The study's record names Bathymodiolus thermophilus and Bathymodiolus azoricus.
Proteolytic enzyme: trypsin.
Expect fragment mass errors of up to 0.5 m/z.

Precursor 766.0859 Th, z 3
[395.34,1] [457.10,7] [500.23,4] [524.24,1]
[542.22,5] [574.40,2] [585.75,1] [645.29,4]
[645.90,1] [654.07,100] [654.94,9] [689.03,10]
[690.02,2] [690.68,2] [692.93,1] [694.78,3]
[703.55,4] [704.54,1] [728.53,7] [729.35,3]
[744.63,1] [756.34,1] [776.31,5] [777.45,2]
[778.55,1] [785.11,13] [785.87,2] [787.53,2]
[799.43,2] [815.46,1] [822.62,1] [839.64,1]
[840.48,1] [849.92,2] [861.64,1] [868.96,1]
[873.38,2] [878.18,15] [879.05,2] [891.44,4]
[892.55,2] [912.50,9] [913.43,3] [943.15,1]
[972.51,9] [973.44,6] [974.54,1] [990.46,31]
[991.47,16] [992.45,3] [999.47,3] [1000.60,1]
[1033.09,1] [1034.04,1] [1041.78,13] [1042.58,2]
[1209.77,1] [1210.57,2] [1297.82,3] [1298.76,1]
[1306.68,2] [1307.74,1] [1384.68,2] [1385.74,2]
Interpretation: TLPMVWYVPPLSPIQNAIEK (0.99)
Formula: C109H170N24O28S
Explained intensity: 73%
Neutral mass: 2295.236 Da
Interpreted peaks:
[395.34,1](n/a) [457.10,7](n/a) [500.23,4](y9++) [524.24,1](n/a)
[542.22,5](b5) [574.40,2](n/a) [585.75,1](n/a) [645.29,4](n/a)
[645.90,1](n/a) [654.07,100](y12++) [654.94,9](n/a) [689.03,10](n/a)
[690.02,2](n/a) [690.68,2](n/a) [692.93,1](n/a) [694.78,3](n/a)
[703.55,4](y13++) [704.54,1](n/a) [728.53,7](b6) [729.35,3](b6 isotope)
[744.63,1](n/a) [756.34,1](n/a) [776.31,5](n/a) [777.45,2](n/a)
[778.55,1](n/a) [785.11,13](y14++) [785.87,2](n/a) [787.53,2](n/a)
[799.43,2](n/a) [815.46,1](n/a) [822.62,1](n/a) [839.64,1](n/a)
[840.48,1](n/a) [849.92,2](n/a) [861.64,1](n/a) [868.96,1](n/a)
[873.38,2](n/a) [878.18,15](y15++) [879.05,2](n/a) [891.44,4](b7)
[892.55,2](b7 isotope) [912.50,9](y8) [913.43,3](y8 isotope) [943.15,1](n/a)
[972.51,9](b8-H2O) [973.44,6](b8-H2O isotope) [974.54,1](n/a) [990.46,31](b8)
[991.47,16](b8 isotope) [992.45,3](n/a) [999.47,3](y9) [1000.60,1](y9 isotope)
[1033.09,1](n/a) [1034.04,1](n/a) [1041.78,13](y18++) [1042.58,2](n/a)
[1209.77,1](n/a) [1210.57,2](n/a) [1297.82,3](b11) [1298.76,1](b11 isotope)
[1306.68,2](n/a) [1307.74,1](n/a) [1384.68,2](n/a) [1385.74,2](n/a)